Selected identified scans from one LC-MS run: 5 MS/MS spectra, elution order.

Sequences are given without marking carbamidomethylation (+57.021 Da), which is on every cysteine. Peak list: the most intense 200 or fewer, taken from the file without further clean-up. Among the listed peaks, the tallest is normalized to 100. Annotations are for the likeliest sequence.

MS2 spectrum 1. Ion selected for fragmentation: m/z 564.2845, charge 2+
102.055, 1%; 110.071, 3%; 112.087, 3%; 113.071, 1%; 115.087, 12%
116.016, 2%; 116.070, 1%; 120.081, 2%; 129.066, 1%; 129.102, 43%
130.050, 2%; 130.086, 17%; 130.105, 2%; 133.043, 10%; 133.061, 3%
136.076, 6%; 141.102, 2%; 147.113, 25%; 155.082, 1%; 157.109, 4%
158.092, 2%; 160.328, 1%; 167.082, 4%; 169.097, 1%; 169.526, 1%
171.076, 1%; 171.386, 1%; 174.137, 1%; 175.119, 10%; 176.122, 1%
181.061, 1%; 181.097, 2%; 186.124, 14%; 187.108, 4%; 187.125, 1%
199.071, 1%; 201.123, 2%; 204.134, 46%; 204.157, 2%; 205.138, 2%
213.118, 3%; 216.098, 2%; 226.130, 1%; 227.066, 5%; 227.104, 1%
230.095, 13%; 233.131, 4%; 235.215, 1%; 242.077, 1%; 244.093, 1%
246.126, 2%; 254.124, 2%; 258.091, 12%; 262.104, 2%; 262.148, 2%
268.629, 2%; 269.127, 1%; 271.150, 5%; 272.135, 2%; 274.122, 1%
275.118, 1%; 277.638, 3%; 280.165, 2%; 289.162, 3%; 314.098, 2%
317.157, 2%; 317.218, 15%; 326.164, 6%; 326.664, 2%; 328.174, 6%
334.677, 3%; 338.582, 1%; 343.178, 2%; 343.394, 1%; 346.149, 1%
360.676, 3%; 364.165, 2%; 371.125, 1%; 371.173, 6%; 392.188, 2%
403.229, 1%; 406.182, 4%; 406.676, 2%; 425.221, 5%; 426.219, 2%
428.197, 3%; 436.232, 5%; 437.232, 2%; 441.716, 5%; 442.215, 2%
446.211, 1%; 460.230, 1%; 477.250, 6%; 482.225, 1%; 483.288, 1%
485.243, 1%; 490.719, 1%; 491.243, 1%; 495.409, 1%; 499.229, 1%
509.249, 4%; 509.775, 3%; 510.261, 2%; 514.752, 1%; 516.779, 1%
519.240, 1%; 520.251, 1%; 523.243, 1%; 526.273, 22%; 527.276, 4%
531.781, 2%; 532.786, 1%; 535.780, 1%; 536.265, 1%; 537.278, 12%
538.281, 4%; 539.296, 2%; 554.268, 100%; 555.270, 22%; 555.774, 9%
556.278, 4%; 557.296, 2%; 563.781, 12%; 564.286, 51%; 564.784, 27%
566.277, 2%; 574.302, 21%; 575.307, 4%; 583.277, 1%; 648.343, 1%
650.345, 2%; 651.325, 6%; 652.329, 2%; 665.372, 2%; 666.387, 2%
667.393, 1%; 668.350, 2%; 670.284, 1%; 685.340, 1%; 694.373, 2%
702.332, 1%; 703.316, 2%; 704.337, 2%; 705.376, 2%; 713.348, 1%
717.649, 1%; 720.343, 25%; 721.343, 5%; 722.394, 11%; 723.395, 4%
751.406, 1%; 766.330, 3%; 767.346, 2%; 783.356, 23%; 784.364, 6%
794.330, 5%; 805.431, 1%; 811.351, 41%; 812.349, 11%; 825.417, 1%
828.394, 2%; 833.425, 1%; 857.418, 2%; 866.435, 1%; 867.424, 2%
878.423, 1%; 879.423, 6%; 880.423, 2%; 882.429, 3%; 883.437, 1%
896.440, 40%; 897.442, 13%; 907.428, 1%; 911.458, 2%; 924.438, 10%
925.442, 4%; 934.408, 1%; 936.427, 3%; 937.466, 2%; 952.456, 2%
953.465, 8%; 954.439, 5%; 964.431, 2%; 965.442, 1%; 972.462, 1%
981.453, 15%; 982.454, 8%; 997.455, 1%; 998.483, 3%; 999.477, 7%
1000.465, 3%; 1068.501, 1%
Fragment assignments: 147.113: y_1, 204.134: y_2, 317.218: y_3, 477.250: y_4, 574.302: y_5, 857.418: y_8, 271.150: b_2, 328.174: b_3, 425.221: b_4, 554.268: b_5, 277.638: b_5(2+), 651.325: b_6, 326.164: b_6(2+), 811.351: b_7, 406.182: b_7(2+), 924.438: b_8, 981.453: b_9, 129.102: y_1-H2O, 130.086: y_1-NH3, 186.124: y_2-H2O, 187.108: y_2-NH3, 685.340: y_6-H2O, 392.188: y_7-NH3(2+), 954.439: y_9-NH3, 254.124: b_2-NH3, 536.265: b_5-H2O, 268.629: b_5-H2O(2+), 269.127: b_5-NH3(2+), 317.157: b_6-H2O(2+), 794.330: b_7-NH3, 964.431: b_9-NH3, 482.225: b_9-H2O(2+), 526.273: a_5, 783.356: a_7, 896.440: a_8, 953.465: a_9, 564.286: p(2+), 155.082: internal GP, 227.104: internal PE, 230.095: internal PC-CO, 246.126: internal CL-CO, 258.091: internal PC, 274.122: internal CL, 371.173: internal PCL, 428.197: internal PCLG, 102.055: imm. E, 112.087: imm. R-NH3, 133.043: imm. C(cam), 130.105: y_1-H2O iso1, 187.125: y_2-H2O iso1, 205.138: y_2 iso1, 326.664: b_6(2+) iso1, 527.276: a_5 iso1, 555.270: b_5 iso1, 556.278: b_5 iso2, 564.784: p(2+) iso1, 575.307: y_5 iso1, 652.329: b_6 iso1, 784.364: a_7 iso1, 812.349: b_7 iso1, 897.442: a_8 iso1, 925.442: b_8 iso1, 965.442: b_9-NH3 iso1, 982.454: b_9 iso1
Candidate: RNGPEPCLGK
Est. probability: 99%
Not ruled out: none in contention

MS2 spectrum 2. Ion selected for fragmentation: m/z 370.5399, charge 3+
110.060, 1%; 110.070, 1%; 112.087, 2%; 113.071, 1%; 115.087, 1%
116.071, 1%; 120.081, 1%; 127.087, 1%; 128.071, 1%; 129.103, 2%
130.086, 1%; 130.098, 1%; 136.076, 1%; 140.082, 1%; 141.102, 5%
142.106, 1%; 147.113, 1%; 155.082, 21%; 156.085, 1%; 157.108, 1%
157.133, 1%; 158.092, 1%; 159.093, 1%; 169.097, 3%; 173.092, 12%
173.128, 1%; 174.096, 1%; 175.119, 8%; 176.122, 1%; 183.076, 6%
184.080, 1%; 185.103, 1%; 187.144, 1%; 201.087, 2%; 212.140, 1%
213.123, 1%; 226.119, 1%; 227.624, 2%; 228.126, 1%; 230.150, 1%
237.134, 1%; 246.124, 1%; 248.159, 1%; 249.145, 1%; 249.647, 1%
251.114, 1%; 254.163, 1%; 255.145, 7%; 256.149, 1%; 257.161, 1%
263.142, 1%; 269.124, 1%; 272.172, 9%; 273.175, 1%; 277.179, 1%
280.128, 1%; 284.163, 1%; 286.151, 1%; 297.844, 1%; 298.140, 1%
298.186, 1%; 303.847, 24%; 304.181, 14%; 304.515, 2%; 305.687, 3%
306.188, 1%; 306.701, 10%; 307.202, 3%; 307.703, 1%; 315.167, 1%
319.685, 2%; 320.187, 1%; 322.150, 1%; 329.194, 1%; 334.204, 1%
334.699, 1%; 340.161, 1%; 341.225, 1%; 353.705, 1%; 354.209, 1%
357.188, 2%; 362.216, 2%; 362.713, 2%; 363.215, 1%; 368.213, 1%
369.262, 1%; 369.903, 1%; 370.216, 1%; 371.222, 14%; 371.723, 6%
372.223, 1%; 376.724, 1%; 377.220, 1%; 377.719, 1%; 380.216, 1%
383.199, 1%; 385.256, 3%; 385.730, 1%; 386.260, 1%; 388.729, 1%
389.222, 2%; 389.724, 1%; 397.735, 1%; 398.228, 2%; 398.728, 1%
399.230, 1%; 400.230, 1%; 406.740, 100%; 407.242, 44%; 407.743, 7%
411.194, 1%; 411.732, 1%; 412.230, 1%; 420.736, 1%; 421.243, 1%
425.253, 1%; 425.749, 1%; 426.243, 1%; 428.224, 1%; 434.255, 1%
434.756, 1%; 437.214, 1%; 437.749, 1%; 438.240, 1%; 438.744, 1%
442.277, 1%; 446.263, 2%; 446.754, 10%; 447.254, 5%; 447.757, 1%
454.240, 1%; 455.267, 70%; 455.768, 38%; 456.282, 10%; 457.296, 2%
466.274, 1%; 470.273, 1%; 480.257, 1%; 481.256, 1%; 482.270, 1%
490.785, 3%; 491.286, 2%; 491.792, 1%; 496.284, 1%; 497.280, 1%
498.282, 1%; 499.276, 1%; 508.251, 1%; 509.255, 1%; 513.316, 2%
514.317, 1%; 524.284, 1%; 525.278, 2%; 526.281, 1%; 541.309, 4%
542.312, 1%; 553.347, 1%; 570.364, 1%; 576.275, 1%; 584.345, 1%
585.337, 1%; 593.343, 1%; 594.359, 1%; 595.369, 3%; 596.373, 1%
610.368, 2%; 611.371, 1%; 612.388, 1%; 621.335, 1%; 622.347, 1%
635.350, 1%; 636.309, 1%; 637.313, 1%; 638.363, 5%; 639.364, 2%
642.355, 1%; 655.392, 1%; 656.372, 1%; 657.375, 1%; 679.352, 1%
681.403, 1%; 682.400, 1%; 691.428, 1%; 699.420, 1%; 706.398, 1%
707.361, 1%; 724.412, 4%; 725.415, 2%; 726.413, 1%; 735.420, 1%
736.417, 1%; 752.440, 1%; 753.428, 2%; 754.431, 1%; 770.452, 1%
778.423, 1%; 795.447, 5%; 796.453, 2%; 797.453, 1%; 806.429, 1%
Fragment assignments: 175.119: y_1, 272.172: y_2, 385.256: y_3, 612.388: y_5, 306.701: y_5(2+), 406.740: y_7(2+), 455.267: y_8(2+), 303.847: y_8(3+), 490.785: y_9(2+), 201.087: b_2, 298.140: b_3, 157.108: y_1-H2O, 158.092: y_1-NH3, 254.163: y_2-H2O, 255.145: y_2-NH3, 595.369: y_5-NH3, 298.186: y_5-NH3(2+), 724.412: y_6-NH3, 362.216: y_6-H2O(2+), 362.713: y_6-NH3(2+), 795.447: y_7-NH3, 397.735: y_7-H2O(2+), 398.228: y_7-NH3(2+), 446.263: y_8-H2O(2+), 446.754: y_8-NH3(2+), 482.270: y_9-NH3(2+), 183.076: b_2-H2O, 280.128: b_3-H2O, 636.309: b_6-H2O, 173.092: a_2, 141.102: internal AP-CO, 169.097: internal AP, 286.151: internal ER, 357.188: internal AER, 428.224: internal AERA, 454.240: internal PAER, 470.273: internal ERAL, 525.278: internal PAERA, 638.363: internal PAERAL, 112.087: imm. R-NH3, 142.106: internal AP-CO iso1, 174.096: a_2 iso1, 176.122: y_1 iso1, 184.080: b_2-H2O iso1, 256.149: y_2-NH3 iso1, 273.175: y_2 iso1, 304.181: y_8(3+) iso1, 304.515: y_8(3+) iso2, 307.202: y_5(2+) iso1, 307.703: y_5(2+) iso2, 363.215: y_6-NH3(2+) iso1, 386.260: y_3 iso1, 398.728: y_7-NH3(2+) iso1, 399.230: y_7-NH3(2+) iso2, 407.242: y_7(2+) iso1, 407.743: y_7(2+) iso2, 447.254: y_8-NH3(2+) iso1, 447.757: y_8-NH3(2+) iso2, 455.768: y_8(2+) iso1, 491.286: y_9(2+) iso1, 491.792: y_9(2+) iso2, 526.281: internal PAERA iso1, 596.373: y_5-NH3 iso1, 637.313: b_6-H2O iso1, 639.364: internal PAERAL iso1, 725.415: y_6-NH3 iso1, 726.413: y_6-NH3 iso2, 796.453: y_7-NH3 iso1, 797.453: y_7-NH3 iso2
Candidate: EAPAERALPR
Est. probability: 99%
Not ruled out: none in contention

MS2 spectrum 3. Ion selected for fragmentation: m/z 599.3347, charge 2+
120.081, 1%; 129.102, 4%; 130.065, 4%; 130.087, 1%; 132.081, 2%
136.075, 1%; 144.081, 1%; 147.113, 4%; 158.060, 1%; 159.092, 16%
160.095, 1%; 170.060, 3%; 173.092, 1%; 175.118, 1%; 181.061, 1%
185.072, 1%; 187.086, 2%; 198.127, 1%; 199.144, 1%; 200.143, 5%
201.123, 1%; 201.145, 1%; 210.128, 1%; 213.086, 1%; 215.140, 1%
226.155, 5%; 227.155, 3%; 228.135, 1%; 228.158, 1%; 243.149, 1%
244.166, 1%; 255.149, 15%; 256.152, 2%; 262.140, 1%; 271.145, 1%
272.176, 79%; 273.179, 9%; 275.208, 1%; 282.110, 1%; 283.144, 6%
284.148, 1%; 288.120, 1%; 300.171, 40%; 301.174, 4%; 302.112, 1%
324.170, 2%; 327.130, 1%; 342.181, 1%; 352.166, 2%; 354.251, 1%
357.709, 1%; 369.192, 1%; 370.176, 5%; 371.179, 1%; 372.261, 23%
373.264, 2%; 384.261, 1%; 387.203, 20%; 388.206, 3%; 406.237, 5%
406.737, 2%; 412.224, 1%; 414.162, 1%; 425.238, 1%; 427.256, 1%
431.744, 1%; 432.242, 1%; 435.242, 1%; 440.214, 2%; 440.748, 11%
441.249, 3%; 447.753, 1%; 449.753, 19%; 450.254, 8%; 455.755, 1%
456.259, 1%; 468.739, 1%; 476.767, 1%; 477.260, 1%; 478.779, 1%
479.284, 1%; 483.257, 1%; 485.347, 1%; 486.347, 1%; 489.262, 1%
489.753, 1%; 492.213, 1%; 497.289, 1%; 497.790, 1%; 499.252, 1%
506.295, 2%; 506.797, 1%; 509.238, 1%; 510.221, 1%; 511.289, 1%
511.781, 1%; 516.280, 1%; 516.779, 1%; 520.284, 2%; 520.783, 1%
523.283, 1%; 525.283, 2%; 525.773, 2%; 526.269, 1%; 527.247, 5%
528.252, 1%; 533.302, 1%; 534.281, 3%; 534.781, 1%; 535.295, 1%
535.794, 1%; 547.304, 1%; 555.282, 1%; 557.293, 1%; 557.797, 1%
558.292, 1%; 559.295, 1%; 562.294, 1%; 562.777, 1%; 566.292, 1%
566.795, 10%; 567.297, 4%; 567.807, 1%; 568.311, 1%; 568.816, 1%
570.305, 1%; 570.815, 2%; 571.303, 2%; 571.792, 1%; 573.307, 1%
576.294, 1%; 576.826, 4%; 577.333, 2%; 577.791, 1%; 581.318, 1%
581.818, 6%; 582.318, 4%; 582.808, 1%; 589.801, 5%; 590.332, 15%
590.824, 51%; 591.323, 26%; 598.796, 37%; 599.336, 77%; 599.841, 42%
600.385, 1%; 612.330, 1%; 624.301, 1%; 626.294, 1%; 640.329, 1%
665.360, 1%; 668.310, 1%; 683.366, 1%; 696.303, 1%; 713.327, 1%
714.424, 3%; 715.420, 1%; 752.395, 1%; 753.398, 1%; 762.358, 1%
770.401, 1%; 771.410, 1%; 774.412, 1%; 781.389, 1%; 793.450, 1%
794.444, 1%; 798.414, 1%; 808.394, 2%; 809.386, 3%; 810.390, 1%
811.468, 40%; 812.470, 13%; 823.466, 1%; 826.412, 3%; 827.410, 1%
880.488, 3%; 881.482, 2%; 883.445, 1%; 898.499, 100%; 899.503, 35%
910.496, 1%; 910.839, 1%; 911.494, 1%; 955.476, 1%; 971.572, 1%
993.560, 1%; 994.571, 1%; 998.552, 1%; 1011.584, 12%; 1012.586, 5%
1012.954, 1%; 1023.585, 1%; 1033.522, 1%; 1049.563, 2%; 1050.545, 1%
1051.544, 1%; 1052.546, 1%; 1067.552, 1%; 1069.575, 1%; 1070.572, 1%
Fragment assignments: 147.113: y_1, 275.208: y_2, 372.261: y_3, 485.347: y_4, 357.709: y_6(2+), 811.468: y_7, 406.237: y_7(2+), 898.499: y_8, 449.753: y_8(2+), 1011.584: y_9, 506.295: y_9(2+), 300.171: b_2, 387.203: b_3, 713.327: b_6, 826.412: b_7, 129.102: y_1-H2O, 130.087: y_1-NH3, 354.251: y_3-H2O, 793.450: y_7-H2O, 880.488: y_8-H2O, 440.748: y_8-H2O(2+), 497.289: y_9-H2O(2+), 369.192: b_3-H2O, 696.303: b_6-NH3, 808.394: b_7-H2O, 809.386: b_7-NH3, 272.176: a_2, 798.414: a_7, 590.332: p-H2O(2+), 590.824: p-NH3(2+), 599.336: p(2+), 201.123: internal LS, 213.086: internal PD, 226.155: internal PK, 228.135: internal NI, 327.130: internal PDN, 414.162: internal SPDN, 440.214: internal PDNI, 665.360: internal PDNIPK, 159.092: imm. W, 160.095: imm. W iso1, 273.179: a_2 iso1, 301.174: b_2 iso1, 373.264: y_3 iso1, 388.206: b_3 iso1, 406.737: y_7(2+) iso1, 441.249: y_8-H2O(2+) iso1, 450.254: y_8(2+) iso1, 486.347: y_4 iso1, 497.790: y_9-H2O(2+) iso1, 506.797: y_9(2+) iso1, 591.323: p-NH3(2+) iso1, 599.841: p(2+) iso1, 810.390: b_7-NH3 iso1, 812.470: y_7 iso1, 827.410: b_7 iso1, 899.503: y_8 iso1, 1012.586: y_9 iso1
Candidate: WLSPDNIPKK
Est. probability: 99%
Not ruled out: none in contention

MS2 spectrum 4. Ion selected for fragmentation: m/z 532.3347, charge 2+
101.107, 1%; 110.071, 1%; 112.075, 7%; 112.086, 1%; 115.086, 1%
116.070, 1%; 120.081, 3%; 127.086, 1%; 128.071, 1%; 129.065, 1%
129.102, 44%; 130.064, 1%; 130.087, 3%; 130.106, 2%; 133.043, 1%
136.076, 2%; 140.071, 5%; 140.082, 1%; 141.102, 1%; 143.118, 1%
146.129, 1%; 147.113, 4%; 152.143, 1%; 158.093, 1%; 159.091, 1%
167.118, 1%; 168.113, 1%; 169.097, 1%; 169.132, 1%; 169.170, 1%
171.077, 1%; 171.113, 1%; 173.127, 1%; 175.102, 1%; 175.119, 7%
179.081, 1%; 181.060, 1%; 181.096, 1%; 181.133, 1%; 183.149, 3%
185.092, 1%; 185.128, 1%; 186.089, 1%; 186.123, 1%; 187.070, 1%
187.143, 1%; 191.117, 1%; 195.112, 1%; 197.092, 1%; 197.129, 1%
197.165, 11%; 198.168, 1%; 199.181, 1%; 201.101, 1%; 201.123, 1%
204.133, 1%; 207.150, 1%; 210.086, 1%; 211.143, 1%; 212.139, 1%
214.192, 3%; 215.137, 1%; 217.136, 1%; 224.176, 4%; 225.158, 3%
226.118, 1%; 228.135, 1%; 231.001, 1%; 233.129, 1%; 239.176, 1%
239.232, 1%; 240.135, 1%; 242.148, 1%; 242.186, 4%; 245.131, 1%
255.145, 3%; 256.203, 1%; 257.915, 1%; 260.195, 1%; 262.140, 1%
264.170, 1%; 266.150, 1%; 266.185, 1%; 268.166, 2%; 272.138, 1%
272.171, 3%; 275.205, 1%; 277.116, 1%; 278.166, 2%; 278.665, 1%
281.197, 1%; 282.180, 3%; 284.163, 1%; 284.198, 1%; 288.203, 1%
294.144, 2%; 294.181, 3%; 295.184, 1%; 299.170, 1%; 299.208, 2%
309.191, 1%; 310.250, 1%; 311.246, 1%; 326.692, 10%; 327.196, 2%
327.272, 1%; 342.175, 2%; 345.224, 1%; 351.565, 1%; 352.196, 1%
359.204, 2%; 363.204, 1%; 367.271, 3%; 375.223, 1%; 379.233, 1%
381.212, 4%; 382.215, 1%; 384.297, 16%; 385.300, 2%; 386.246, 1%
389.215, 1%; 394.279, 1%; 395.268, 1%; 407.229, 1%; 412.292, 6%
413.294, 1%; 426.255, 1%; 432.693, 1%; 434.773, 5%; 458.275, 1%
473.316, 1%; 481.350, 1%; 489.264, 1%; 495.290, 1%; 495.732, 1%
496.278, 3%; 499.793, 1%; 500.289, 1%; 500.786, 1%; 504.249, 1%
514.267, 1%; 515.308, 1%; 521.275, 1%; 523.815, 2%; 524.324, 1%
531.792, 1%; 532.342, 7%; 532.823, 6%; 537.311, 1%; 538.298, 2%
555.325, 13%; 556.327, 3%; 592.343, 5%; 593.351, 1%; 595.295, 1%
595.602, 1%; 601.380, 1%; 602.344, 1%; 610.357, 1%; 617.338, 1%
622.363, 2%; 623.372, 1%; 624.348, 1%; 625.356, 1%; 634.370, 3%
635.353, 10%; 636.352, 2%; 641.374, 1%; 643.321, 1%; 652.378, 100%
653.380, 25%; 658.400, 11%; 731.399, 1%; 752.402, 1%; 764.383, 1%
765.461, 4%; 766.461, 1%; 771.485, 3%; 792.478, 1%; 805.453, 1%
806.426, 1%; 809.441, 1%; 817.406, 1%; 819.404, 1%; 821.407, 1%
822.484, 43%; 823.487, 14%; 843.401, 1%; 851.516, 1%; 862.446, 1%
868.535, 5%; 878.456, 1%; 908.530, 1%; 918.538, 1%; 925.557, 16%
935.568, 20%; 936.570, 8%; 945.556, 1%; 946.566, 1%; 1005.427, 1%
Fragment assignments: 175.119: y_1, 272.171: y_2, 359.204: y_3, 458.275: y_4, 555.325: y_5, 278.166: y_5(2+), 652.378: y_6, 326.692: y_6(2+), 765.461: y_7, 822.484: y_8, 935.568: y_9, 242.186: b_2, 299.208: b_3, 412.292: b_4, 158.093: y_1-NH3, 255.145: y_2-NH3, 342.175: y_3-NH3, 537.311: y_5-H2O, 538.298: y_5-NH3, 634.370: y_6-H2O, 635.353: y_6-NH3, 805.453: y_8-NH3, 918.538: y_9-NH3, 224.176: b_2-H2O, 225.158: b_2-NH3, 281.197: b_3-H2O, 282.180: b_3-NH3, 394.279: b_4-H2O, 395.268: b_4-NH3, 101.107: a_1, 214.192: a_2, 384.297: a_4, 143.118: internal LG-CO, 167.118: internal PP-CO, 169.132: internal PV-CO, 171.113: internal LG, 183.149: internal LP-CO, 185.092: internal SP, 195.112: internal PP, 197.129: internal PV, 211.143: internal LP, 266.150: internal PVS-H2O, 268.166: internal GLP, 284.163: internal PVS, 284.198: internal LGL, 294.181: internal PPV, 381.212: internal PPVS, 112.086: imm. R-NH3, 278.665: y_5(2+) iso1, 295.184: internal PPV iso1, 327.196: y_6(2+) iso1, 382.215: internal PPVS iso1, 385.300: a_4 iso1, 413.294: b_4 iso1, 556.327: y_5 iso1, 636.352: y_6-NH3 iso1, 653.380: y_6 iso1, 766.461: y_7 iso1, 823.487: y_8 iso1, 936.570: y_9 iso1
Candidate: KLGLPPVSPR
Est. probability: 99%
Not ruled out: none in contention

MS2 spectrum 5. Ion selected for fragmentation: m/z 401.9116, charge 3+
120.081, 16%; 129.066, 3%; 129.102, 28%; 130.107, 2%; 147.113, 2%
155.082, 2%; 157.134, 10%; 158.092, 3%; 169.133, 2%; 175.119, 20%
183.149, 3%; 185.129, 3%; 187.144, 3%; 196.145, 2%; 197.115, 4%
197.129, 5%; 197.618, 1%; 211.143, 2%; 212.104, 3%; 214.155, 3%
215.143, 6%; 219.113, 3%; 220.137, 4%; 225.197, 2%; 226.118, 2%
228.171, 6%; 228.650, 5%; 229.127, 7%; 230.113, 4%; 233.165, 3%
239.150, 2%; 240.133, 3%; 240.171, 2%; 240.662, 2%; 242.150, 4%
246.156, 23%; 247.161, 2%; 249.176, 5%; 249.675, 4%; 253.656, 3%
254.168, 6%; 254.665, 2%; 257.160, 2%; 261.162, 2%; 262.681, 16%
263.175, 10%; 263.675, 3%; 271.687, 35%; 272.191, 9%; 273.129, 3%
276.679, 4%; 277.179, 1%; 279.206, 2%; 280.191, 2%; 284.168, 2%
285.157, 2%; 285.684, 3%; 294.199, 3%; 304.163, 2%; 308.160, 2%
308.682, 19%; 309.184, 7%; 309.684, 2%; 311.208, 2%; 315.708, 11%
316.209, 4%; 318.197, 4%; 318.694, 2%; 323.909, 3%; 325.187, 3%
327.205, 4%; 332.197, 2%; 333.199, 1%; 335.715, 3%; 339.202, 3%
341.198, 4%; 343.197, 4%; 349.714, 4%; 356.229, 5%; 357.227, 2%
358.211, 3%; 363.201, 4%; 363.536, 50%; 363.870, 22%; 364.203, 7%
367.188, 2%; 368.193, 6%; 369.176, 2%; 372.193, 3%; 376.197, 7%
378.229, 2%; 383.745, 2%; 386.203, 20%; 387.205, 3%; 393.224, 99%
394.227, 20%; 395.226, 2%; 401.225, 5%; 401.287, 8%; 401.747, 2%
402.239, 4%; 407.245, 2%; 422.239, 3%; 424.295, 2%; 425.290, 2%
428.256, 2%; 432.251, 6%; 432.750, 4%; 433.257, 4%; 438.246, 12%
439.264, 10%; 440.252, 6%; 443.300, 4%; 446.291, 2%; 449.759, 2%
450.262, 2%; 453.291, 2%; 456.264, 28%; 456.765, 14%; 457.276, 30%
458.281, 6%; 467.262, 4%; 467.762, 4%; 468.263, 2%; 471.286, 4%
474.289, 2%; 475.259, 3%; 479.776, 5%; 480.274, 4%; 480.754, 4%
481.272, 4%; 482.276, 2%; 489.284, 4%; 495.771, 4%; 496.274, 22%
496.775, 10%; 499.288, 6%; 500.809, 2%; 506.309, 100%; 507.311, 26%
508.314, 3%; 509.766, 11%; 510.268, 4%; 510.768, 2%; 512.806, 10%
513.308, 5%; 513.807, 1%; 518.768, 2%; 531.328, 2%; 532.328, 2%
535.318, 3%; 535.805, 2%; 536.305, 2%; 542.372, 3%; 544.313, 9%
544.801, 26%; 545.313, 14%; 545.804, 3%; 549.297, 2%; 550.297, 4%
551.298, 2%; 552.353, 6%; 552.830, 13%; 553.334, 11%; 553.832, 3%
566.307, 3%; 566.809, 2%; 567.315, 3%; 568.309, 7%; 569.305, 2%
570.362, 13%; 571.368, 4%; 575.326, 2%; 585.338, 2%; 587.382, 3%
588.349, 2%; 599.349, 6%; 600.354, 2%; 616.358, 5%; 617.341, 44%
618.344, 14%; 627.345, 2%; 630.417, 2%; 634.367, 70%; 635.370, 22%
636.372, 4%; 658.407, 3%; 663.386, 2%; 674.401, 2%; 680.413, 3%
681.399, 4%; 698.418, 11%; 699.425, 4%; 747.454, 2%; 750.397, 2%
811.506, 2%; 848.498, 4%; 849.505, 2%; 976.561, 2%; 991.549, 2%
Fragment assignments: 175.119: y_1, 246.156: y_2, 393.224: y_3, 197.115: y_3(2+), 506.309: y_4, 253.656: y_4(2+), 634.367: y_5, 747.454: y_6, 848.498: y_7, 976.561: y_8, 552.830: y_9(2+), 228.171: b_2, 356.229: b_3, 457.276: b_4, 570.362: b_5, 285.684: b_5(2+), 698.418: b_6, 349.714: b_6(2+), 811.506: b_7, 158.092: y_1-NH3, 229.127: y_2-NH3, 376.197: y_3-NH3, 489.284: y_4-NH3, 617.341: y_5-NH3, 479.776: y_8-H2O(2+), 544.313: y_9-NH3(2+), 211.143: b_2-NH3, 339.202: b_3-NH3, 439.264: b_4-H2O, 440.252: b_4-NH3, 220.137: b_4-H2O(2+), 552.353: b_5-H2O, 276.679: b_5-H2O(2+), 680.413: b_6-H2O, 681.399: b_6-NH3, 341.198: b_6-NH3(2+), 212.104: internal QT-H2O, 214.155: internal IQ-CO, 219.113: internal FA, 230.113: internal QT, 233.165: internal IF-CO, 242.150: internal IQ, 257.160: internal KQ, 261.162: internal IF, 325.187: internal QTI-H2O, 332.197: internal IFA, 343.197: internal QTI, 358.211: internal KQT, 120.081: imm. F, 197.618: y_3(2+) iso1, 247.161: y_2 iso1, 277.179: b_5-H2O(2+) iso1, 394.227: y_3 iso1, 458.281: b_4 iso1, 480.274: y_8-H2O(2+) iso1, 507.311: y_4 iso1, 508.314: y_4 iso2, 553.334: y_9(2+) iso1, 553.832: y_9(2+) iso2, 571.368: b_5 iso1, 618.344: y_5-NH3 iso1, 635.370: y_5 iso1, 636.372: y_5 iso2, 699.425: b_6 iso1, 849.505: y_7 iso1
Candidate: VKQTIQIFAR
Est. probability: 99%
Not ruled out: none in contention

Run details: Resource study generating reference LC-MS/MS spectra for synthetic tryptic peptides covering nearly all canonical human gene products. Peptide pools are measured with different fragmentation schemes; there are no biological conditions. Experimental condition: run type: standard. Fragmentation technique: HCD. These are synthetic peptides, not a digest.